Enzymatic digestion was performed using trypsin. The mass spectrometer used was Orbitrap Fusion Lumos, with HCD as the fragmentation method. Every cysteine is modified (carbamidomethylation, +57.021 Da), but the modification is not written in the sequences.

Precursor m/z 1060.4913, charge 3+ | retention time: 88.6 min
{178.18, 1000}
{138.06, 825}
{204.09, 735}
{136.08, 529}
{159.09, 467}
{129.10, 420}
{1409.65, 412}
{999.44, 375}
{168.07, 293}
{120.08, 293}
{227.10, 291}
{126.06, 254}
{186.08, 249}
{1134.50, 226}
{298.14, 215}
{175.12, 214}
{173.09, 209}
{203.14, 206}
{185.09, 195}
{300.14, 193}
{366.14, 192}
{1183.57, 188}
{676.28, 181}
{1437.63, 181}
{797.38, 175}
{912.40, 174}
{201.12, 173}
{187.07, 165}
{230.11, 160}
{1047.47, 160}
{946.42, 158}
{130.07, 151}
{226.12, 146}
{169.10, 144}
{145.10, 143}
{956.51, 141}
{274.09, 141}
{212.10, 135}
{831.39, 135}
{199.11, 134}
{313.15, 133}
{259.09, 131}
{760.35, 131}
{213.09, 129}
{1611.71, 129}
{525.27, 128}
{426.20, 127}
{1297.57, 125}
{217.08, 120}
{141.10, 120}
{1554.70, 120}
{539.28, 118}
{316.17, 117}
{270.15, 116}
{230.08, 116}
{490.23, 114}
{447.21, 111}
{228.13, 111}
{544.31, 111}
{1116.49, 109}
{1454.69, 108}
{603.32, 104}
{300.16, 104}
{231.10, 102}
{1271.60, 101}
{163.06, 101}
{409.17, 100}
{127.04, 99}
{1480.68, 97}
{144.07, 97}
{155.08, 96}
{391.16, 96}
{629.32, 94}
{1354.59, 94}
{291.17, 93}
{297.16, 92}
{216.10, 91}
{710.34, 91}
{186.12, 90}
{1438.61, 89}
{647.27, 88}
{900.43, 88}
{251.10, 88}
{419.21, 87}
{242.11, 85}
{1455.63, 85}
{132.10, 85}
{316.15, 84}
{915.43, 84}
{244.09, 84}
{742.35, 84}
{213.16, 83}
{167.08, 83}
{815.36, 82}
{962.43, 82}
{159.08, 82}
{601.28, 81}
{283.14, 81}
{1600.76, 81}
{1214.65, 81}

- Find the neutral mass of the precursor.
  The m/z less the proton mass (1.00728), all multiplied by 3, is 3178.452 Da.

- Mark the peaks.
  y1 132.10
y2 203.14
b5 629.32
b6 760.35
b7 831.39
b8 946.42
b9 1047.47
b10 1134.50
b11 1297.57
b12 1354.59
b13 1455.63
b14 1554.70
b15 1611.71
b6-H2O 742.35
b10-H2O 1116.49
b13-H2O 1437.63
immonium Y 136.08

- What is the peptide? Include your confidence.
  LKEEEMADTSYGTVGTDDLVMMETTQTAL
Estimated confidence: 0.98

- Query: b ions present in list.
  b5, b6, b7, b8, b9, b10, b11, b12, b13, b14 and b15.